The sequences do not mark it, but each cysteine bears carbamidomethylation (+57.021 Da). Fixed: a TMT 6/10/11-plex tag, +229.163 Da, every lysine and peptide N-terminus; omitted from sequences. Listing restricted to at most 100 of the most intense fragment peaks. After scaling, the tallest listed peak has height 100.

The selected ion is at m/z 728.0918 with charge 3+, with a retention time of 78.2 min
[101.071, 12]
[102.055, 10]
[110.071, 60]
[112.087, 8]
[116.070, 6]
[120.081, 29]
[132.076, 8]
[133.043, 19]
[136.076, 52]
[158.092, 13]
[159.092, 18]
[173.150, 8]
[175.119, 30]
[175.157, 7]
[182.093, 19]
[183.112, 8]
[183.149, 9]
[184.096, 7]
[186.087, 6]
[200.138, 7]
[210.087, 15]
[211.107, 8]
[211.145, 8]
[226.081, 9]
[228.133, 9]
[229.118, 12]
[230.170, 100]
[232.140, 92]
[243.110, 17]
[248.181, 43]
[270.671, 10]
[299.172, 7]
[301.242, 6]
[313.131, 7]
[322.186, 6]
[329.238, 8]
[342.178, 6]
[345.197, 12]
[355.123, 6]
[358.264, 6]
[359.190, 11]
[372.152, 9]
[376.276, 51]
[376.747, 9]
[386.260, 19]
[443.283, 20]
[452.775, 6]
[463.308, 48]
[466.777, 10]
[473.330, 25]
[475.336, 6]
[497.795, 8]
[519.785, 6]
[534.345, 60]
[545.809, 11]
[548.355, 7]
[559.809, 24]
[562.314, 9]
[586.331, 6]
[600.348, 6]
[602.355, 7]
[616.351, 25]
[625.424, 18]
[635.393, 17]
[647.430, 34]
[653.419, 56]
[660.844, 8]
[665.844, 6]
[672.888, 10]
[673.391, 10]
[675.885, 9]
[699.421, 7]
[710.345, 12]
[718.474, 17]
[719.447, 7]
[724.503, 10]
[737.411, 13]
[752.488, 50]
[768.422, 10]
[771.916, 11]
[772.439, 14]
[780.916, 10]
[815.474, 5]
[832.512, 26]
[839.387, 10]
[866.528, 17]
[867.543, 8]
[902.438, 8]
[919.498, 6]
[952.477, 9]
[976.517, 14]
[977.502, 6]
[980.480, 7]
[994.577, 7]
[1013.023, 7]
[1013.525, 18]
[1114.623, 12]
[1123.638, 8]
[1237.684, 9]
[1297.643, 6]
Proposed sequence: GVGPLVNQENINALASK
Probability: 99%
Could also be: -
Modified residues: only the fixed ones | Mass error: +0.6 ppm | Backbone bonds with an ion: 13 of 16 | Protein match: Complement factor B (CFB, A0A8C0RS56) | Location: 459-475 | Species: Canis lupus | Order not fixed by the main ion series: G1-V2, P4-L5, Q8-E9
Ion assignments:
376.28: y1
463.31: y2
534.35: y3
647.43: y4
718.47: y5
832.51: y6
386.26: b2
443.28: b3
653.42: b5
752.49: b6
866.53: b7
1123.64: b9
1237.68: b10
586.33: y9-NH3^2+
358.26: a2
625.42: a5
299.17: internal INA
342.18: internal VNQ
372.15: internal NQE
101.07: imm Q
102.06: imm E
230.17: cleaved tag

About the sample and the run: Organism of origin: Canis lupus. Sample details: material: serum. Cleavage enzyme: trypsin. The measurements were made on Q Exactive.